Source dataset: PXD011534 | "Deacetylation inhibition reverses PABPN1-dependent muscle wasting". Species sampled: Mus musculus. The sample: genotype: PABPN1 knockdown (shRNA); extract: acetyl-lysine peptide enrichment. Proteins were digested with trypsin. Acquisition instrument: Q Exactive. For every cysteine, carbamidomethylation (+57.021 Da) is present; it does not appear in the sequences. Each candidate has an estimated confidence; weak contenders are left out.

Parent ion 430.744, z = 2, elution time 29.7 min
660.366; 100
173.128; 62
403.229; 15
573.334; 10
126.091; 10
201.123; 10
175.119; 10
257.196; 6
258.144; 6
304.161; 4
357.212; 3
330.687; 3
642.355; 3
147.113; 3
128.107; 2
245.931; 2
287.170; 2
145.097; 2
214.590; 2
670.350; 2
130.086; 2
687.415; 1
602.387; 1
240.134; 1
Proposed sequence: SLSK[+42.0106]VER (near certain)
Theoretical neutral mass: 859.4763 Da
Intensity explained: 92%
Order taken from the database: S1-L2
Labelled peaks: y1 (175.119); y2 (304.161); y3 (403.229); y4 (573.334); y4^2 (287.170); y5 (660.366); y5^2 (330.687); b2 (201.123); y5-H2O (642.355); a2 (173.128); internal-SK[+42.0106]-H2O (240.134); internal-SK[+42.0106] (258.144); internal-SK[+42.0106]V (357.212); imm(K(ac)-NH3) (126.091)